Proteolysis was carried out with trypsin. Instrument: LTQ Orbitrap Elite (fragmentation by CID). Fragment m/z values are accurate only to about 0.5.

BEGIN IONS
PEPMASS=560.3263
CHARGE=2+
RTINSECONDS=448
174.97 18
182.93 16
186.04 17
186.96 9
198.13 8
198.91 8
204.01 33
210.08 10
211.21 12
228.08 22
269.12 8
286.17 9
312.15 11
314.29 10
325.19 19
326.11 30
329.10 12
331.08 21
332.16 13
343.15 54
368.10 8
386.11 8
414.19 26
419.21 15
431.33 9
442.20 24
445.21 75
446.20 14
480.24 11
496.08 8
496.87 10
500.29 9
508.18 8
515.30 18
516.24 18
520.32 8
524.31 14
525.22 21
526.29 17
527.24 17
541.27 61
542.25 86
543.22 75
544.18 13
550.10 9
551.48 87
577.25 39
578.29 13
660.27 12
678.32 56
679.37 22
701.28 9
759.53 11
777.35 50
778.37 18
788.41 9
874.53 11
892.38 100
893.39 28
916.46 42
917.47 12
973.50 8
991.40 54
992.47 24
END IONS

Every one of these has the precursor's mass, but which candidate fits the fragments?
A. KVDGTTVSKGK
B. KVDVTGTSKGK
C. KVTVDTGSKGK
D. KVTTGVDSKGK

B = KVDVTGTSKGK.

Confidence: 99%
Matched peaks: y2 +GK = 204.01, y3 +K = 332.16, y4 +S = 419.21, y5 +T = 520.32, y6 +G = 577.25, y7 +T = 678.32, y8 +V = 777.35, y9 +D = 892.38, y10 +V = 991.40, b2 +KV = 228.08, b3 +D = 343.15, b4 +V = 442.20, b7 +TGT = 701.28, b8 +S = 788.41, b9 +K = 916.46, b10 +G = 973.50, y2-H2O = 186.04, y7-H2O = 660.27, b2-H2O = 210.08, b3-H2O = 325.19, b3-NH3 = 326.11, b5-H2O = 525.22, a4 = 414.19, precursor-H2O++ = 551.48, y6 M+1 = 578.29, y7 M+1 = 679.37, y8 M+1 = 778.37, y9 M+1 = 893.39, b9 M+1 = 917.47, y10 M+1 = 992.47